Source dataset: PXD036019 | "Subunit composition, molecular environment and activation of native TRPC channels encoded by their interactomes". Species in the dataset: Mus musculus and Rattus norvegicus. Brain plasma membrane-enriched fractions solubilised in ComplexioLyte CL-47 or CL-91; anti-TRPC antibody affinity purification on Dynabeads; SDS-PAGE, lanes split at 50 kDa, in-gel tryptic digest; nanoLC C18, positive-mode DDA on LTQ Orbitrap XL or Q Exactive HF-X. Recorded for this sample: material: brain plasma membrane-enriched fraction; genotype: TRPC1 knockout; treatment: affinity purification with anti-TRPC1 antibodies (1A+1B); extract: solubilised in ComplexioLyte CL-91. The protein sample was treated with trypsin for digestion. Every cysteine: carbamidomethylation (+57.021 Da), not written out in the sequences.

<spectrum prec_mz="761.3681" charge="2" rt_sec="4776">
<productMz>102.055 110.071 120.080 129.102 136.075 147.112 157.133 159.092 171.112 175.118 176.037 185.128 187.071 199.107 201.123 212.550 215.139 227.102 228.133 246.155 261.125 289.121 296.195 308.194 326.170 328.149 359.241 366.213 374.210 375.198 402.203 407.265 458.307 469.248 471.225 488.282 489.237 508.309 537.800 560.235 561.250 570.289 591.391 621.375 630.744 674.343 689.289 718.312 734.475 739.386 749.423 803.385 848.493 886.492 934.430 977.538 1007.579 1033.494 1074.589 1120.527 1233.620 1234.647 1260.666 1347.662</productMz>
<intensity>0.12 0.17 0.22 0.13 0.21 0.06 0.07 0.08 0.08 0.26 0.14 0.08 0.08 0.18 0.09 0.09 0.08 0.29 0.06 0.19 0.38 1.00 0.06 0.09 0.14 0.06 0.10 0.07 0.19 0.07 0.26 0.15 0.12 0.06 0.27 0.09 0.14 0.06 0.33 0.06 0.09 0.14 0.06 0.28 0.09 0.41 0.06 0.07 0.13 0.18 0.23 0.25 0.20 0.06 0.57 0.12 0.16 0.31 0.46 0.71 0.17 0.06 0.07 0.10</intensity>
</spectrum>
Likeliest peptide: [+27.9949]-M[+15.9949]LLSVMEGELEAR
Conf.: 90%
Chemical formula: C63H108N16O23S2
Theoretical neutral mass: 1520.7215 Da
Precursor error: +0.1 ppm
Matched intensity: 51%
Backbone bonds with an ion: 11 of 12
Neutral mass: 1520.722 Da
Interpreted peaks: 289.121 is b2; 1120.527 is y10; 934.430 is y8; 674.343 is y6; 261.125 is a2; 1033.494 is y9; 471.225 is b4-H2O; 175.118 is y1; 402.203 is b3; 803.385 is y7; 374.210 is a3; 246.155 is y2; 1233.620 is y11; 176.037 is b1; 570.289 is b5-H2O; 489.237 is b4; 102.055 is imm E; 488.282 is y4; 201.123 is int LS; 187.071 is int EG; 375.198 is y3